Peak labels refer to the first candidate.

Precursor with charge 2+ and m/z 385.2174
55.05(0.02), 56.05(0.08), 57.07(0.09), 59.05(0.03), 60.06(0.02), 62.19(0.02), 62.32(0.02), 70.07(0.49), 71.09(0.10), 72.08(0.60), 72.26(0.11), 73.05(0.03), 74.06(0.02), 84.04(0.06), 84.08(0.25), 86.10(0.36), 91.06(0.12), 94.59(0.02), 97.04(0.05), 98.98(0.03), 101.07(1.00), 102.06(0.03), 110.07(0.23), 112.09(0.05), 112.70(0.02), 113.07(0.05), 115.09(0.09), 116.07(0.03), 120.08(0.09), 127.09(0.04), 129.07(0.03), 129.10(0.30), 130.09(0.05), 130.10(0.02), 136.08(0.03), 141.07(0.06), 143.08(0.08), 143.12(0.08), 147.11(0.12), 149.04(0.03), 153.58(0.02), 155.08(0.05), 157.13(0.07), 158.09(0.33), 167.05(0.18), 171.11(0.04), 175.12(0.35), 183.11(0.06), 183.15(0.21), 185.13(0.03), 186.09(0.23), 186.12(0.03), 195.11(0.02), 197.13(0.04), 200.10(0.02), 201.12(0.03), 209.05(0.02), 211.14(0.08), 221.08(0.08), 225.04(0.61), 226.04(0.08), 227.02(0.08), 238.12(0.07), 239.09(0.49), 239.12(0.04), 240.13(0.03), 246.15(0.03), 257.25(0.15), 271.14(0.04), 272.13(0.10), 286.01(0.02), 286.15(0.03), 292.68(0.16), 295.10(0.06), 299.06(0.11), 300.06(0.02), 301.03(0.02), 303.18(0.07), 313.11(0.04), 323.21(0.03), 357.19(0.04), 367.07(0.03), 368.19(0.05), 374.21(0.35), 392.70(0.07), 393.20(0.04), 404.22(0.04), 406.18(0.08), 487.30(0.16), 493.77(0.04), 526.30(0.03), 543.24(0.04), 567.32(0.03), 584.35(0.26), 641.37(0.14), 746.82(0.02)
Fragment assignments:
* 175.12 = y1 +R
* 303.18 = y2 +Q
* 374.21 = y3 +A
* 584.35 = y5 +LP
* 292.68 = y5^2
* 641.37 = y6 +G
* 129.07 = b2 +GA
* 186.09 = b3 +G
* 286.15 = y2-17
* 357.19 = y3-17
* 567.32 = y5-17
* 101.07 = a2
* 158.09 = a3
* 70.07 = imm(P)
* 84.04 = imm(Q-17)
* 86.10 = imm(L/I)
* 112.09 = imm(R-17)
Candidate sequences:
- GAGLPAQR, 55%
- GAGPLAQR, 40%
Neutral mass: 768.420 Da

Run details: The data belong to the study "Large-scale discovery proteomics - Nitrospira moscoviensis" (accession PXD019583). The analysed material came from Nitrospira moscoviensis. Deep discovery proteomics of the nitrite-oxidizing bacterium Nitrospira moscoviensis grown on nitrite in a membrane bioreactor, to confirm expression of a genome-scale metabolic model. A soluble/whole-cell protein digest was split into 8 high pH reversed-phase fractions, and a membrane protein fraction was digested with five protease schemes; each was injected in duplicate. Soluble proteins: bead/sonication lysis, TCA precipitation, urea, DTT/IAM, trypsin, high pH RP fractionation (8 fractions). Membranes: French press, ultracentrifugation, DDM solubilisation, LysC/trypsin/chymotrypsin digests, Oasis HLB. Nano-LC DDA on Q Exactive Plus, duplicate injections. Sample conditions: run type: fraction series; strain: M-1; genome: NZ_CP011801.1; material: cells; medium: NOB mineral salts medium with nitrite; setting: membrane bioreactor, steady state; extract: soluble protein fraction, high pH reversed-phase fractionated; fraction: high pH fraction 2. Proteolysis: trypsin.